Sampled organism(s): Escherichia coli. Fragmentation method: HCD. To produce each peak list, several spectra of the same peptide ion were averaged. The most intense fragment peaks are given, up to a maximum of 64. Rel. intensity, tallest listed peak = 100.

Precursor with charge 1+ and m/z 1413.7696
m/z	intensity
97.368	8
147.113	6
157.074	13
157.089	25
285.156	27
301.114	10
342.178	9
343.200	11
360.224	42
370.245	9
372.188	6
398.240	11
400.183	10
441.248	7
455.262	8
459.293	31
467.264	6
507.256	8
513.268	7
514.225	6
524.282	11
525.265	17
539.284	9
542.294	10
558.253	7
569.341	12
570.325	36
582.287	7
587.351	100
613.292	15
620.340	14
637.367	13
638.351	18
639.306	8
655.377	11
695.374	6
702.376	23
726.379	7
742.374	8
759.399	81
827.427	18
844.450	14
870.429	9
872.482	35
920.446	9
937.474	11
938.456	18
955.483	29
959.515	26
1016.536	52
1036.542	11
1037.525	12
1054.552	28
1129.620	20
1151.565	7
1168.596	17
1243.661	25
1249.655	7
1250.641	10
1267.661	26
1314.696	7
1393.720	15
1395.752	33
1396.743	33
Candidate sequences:
1) VANLGSLGDQVNVK [99%]
Elemental formula: C60H104N18O21
Theoretical neutral mass: 1412.7623 Da
Protein match: Large ribosomal subunit protein bL9 (rplI, P0A7R1)
Protein's organism: Escherichia coli
Order taken from the database: none
Peak labels:
mz,ion
147.113,y1
285.156,b3
301.114,internal-GDQ
342.178,internal-QVN
360.224,y3
370.245,a4
372.188,internal-NLGS
398.240,b4
400.183,internal-GDQV
441.248,internal-QVNV
455.262,b5
459.293,y4
542.294,b6
587.351,y5
637.367,b7-H2O
638.351,b7-NH3
655.377,b7
695.374,b8-NH3
702.376,y6
742.374,y7-NH3
759.399,y7
827.427,b9
872.482,y8
937.474,b10-H2O
938.456,b10-NH3
955.483,b10
959.515,y9
1016.536,y10
1036.542,b11-H2O
1037.525,b11-NH3
1054.552,b11
1129.620,y11
1151.565,b12-NH3
1168.596,b12
1243.661,y12
1249.655,b13-H2O
1250.641,b13-NH3
1267.661,b13
1314.696,y13
1395.752,prec-H2O
1396.743,prec-NH3